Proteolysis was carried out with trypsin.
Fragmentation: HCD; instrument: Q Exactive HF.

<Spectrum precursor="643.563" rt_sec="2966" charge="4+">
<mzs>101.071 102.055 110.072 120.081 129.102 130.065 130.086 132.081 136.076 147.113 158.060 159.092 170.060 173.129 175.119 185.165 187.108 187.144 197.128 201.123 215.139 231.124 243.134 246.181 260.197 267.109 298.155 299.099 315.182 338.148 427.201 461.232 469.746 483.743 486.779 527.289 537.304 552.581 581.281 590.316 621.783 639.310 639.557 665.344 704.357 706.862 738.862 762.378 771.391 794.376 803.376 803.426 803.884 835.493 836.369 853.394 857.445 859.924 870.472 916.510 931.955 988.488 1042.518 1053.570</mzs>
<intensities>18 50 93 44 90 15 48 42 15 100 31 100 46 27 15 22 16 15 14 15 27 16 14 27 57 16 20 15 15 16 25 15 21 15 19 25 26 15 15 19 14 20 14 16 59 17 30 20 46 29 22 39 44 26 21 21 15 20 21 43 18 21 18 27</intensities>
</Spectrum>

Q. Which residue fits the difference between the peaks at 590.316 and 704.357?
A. The distance between the peaks is 114.041, which fits the residue mass of asparagine (N), 114.043.

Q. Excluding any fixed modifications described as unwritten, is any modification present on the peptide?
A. Yes, oxidation on M10.

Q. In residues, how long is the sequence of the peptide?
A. Peptide length = 21 residues.

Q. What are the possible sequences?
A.
- WKHEQGSIEM(ox)FEHLVNSNELK [confident, 99%]

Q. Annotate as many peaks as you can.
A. y1 (147.113), W immonium (159.092), H immonium (110.072), y1-H2O (129.102), y6 (704.357), y2 (260.197), E immonium (102.055), y1-NH3 (130.086), F immonium (120.081), y8 (916.510), y7 (803.426), y12++ (738.862), y13-H2O++ (794.376), y9 (1053.570), int(SI-CO) (173.129), int(IE-CO) (215.139), y9++ (527.289), b7++ (427.201), y13++ (803.376), b7-NH3 (836.369), b7 (853.394), b2-NH3 (298.155), precursor-NH3++++ (639.310), y14++ (859.924), y5 (590.316), Q immonium (101.071), y16++ (931.955), y12-CH4SO++ (706.862), int(HE) (267.109), y11++ (665.344), b13+++ (552.581), int(SI) (201.123), b4 (581.281), b8++ (483.743), b2 (315.182), precursor-NH3++++ 13C (639.557), int(IE) (243.134), b10++ (621.783)

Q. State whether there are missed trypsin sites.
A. Uncut after K2; total 1.

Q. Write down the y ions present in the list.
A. y1, y2, y5, y6, y7, y8, y9, y11, y12, y13, y14 and y16.